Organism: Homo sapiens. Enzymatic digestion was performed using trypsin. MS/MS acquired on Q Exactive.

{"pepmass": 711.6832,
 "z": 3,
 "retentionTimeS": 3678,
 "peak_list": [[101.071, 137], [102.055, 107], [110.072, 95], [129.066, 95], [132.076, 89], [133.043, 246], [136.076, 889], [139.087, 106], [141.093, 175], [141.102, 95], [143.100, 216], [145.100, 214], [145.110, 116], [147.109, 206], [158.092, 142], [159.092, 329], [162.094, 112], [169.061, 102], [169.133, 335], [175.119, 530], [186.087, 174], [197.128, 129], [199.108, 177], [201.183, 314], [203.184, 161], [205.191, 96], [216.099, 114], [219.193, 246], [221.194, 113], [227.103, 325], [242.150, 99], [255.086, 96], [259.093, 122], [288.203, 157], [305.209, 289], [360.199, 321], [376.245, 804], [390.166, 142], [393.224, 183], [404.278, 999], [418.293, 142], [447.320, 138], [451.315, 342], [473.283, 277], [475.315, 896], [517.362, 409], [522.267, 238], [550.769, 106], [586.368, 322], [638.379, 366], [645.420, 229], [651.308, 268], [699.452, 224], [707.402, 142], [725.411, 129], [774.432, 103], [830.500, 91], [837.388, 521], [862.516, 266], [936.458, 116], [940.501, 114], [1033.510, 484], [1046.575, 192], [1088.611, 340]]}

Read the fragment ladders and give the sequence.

The precursor ion (m/z 711.6832, charge 3+) has a neutral mass of 2132.028 Da.

y ladder as read from the C-terminus, with water plus a proton (19.018) as the base:
y1 175.119: +156.101 = R
y3 393.224: +218.105 = a mass that would fit A + F
y4 522.267: +129.043 = E
y5 651.308: +129.041 = E
y6 837.388: +186.080 = W
y7 936.458: +99.070 = V
y8 1033.510: +97.052 = P
End of the y ladder to MH+: 1099.53 = a stretch of undetermined residues

From a start of one proton (1.007), the b ions read from the N-terminal end:
b1 376.245: +375.238 = A with the terminal +304.21
b2 475.315: +99.070 = V
b3 638.379: +163.064 = Y
b4 725.411: +87.032 = S
b6 940.501: +215.090 = a mass that would fit N + T, or Q + S

Given the precursor mass, the b ion at 940.501 and the y ion at 1033.510 break bonds that are 160.03 apart: C(+57.02)

These singly charged ions give only part of the sequence: [iTRAQ8plex]-AVYS[215.090 Da]C[Carbamidomethyl]PVWEE[218.105 Da]R.

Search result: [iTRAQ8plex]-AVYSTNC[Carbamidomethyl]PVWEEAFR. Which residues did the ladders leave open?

215.090: TN, 215.091 by calculation
218.105: AF, 218.106 by calculation
Its calculated mass is 2132.030 Da, and the precursor gives 2132.028.

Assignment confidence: 99%
Marked peaks:
175.119 y1
393.224 y3
522.267 y4
651.308 y5
837.388 y6
936.458 y7
1033.510 y8
376.245 b1
475.315 b2
638.379 b3
725.411 b4
940.501 b6
158.092 y1-NH3
707.402 b4-H2O
447.320 a2
102.055 immonium E
133.043 immonium C(cam)
136.076 immonium Y
159.092 immonium W